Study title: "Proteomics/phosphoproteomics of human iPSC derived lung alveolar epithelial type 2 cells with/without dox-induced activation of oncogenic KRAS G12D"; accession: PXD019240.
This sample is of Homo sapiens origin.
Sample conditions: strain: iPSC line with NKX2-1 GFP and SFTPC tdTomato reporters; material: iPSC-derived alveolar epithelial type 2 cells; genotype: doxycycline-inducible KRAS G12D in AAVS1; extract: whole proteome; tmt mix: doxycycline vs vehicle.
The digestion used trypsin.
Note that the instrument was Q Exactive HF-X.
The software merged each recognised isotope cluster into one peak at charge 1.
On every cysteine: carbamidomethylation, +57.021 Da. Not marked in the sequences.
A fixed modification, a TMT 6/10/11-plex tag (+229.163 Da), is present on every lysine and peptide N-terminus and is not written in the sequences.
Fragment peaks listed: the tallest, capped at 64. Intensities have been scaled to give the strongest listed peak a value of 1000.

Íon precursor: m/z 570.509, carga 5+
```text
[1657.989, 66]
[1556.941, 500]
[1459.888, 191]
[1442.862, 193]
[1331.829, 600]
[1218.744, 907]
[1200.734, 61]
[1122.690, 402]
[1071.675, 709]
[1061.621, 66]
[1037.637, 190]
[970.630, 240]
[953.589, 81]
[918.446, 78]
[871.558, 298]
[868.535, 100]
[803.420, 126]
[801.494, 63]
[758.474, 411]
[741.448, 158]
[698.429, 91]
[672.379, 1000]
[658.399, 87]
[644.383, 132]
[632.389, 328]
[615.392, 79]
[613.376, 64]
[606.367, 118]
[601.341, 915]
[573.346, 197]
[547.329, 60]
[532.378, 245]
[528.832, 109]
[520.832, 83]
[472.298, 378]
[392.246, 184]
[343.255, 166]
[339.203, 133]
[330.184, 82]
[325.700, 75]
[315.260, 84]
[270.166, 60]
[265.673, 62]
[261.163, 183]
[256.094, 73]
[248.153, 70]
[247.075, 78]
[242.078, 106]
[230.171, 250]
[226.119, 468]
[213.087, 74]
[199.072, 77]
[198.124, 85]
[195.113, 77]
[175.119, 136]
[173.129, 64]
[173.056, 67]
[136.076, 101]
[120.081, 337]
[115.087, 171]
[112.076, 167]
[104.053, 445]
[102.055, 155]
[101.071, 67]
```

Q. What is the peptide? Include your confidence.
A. IEEAMDGSETPQLFTVLPEKR - almost certain

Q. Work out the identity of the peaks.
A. 101.071 [immonium Q], 102.055 [immonium E], 104.053 [immonium M], 120.081 [immonium F], 173.056 [internal-DG], 175.119 [y1], 198.124 [internal-PQ-CO], 226.119 [internal-PQ], 230.171 [intact tag], 247.075 [internal-MD], 261.163 [internal-LF], 315.260 [a1], 339.203 [internal-PQL], 343.255 [b1], 472.298 [b2], 532.378 [y2], 573.346 [a3], 601.341 [b3], 644.383 [a4], 672.379 [b4], 741.448 [y4-NH3], 758.474 [y4], 803.420 [b5], 871.558 [y5], 918.446 [b6], 970.630 [y6], 1071.675 [y7], 1200.734 [y8-H2O], 1218.744 [y8], 1331.829 [y9], 1442.862 [y10-NH3], 1459.888 [y10], 1556.941 [y11], 1657.989 [y12]

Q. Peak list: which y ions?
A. y1, y2, y4, y5, y6, y7, y8, y9, y10, y11 and y12.

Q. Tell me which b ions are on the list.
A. b1, b2, b3, b4, b5 and b6.

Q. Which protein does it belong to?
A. Splicing factor 3B subunit 2 (SF3B2, Q13435), residues 771 to 791.

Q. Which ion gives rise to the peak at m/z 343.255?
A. m/z 343.255 is identified as b1, representing the first residue (I), charge 1+.